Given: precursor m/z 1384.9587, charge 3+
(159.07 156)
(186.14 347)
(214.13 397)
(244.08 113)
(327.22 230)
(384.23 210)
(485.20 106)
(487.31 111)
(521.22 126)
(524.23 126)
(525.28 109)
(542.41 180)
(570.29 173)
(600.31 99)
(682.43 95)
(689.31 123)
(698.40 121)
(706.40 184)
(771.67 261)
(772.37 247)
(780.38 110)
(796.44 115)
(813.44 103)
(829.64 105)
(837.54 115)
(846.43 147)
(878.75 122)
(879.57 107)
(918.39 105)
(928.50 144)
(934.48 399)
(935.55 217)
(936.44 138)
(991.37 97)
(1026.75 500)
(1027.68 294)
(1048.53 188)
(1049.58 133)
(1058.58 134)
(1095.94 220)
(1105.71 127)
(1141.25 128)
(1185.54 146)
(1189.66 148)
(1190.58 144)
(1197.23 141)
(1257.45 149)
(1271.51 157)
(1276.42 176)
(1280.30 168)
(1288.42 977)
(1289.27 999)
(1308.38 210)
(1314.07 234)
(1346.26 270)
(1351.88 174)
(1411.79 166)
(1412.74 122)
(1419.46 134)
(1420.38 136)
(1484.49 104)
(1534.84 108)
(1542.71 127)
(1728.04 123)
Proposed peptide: unknown

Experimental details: The sample material stems from Homo sapiens. The study asks which proteins associate with the CTP synthetase CTPS1. GFP-tagged CTPS1 or GFP alone was stably expressed in CTPS1-knockout HEK293T cells and pulled down with anti-GFP beads for interactor identification by LC-MS/MS, with four independent samples per bait. Sample conditions: strain: HEK293T; material: cells; extract: GFP-Trap immunoprecipitate, on-bead tryptic digest. Proteins were cut into peptides with trypsin. MS2 spectra: HCD, acquired on Orbitrap Fusion. Fragment tolerance: 0.5 m/z.